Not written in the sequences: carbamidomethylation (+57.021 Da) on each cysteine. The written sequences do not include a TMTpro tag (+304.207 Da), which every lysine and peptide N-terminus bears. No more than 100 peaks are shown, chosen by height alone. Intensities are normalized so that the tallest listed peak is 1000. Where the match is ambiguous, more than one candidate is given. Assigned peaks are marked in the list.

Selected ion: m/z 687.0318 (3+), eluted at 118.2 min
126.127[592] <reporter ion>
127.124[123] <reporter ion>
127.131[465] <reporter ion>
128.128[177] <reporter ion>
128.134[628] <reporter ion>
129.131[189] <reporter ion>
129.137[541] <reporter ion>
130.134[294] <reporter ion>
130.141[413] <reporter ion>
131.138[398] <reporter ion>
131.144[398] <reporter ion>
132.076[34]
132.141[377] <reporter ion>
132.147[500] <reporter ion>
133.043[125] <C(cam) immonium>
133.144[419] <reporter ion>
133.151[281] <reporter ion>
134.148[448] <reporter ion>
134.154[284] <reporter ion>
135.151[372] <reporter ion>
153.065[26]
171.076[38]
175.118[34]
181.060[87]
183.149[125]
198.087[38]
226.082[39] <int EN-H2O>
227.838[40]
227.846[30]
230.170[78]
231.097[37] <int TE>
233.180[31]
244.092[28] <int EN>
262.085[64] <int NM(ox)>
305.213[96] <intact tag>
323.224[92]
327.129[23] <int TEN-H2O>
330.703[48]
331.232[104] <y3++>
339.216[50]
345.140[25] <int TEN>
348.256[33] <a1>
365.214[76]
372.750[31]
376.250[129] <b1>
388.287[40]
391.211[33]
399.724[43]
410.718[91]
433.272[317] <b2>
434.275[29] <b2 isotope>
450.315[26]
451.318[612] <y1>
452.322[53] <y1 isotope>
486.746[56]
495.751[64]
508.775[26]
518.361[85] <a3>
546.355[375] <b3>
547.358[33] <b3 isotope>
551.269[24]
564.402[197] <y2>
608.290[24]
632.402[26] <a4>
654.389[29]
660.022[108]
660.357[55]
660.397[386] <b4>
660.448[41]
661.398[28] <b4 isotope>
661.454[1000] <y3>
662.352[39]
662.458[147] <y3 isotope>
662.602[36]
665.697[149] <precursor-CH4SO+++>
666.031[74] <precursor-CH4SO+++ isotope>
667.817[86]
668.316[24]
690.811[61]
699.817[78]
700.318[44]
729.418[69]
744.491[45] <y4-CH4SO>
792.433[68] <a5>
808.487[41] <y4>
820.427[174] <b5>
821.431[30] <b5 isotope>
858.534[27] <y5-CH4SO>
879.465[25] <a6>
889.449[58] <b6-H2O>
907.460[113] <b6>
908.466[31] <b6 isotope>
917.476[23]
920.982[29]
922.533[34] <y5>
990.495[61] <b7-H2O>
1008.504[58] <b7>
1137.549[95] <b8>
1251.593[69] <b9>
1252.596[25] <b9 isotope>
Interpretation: AGLNCSTENM(ox)PIK
ID confidence: firm
PTMs: oxidation on M10; Explained intensity: 86%; Taxon: Homo sapiens; Precursor neutral mass: 2058.074 Da; Order not shown by the fragments: none

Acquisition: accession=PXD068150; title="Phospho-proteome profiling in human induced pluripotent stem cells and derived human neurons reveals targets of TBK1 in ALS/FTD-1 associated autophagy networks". The sample analysed here came from Homo sapiens. Conditions of this sample: method: TMTpro 18-plex, Orbitrap HCD MS2. The peptides result from digestion with trypsin. Fragmentation was carried out by HCD.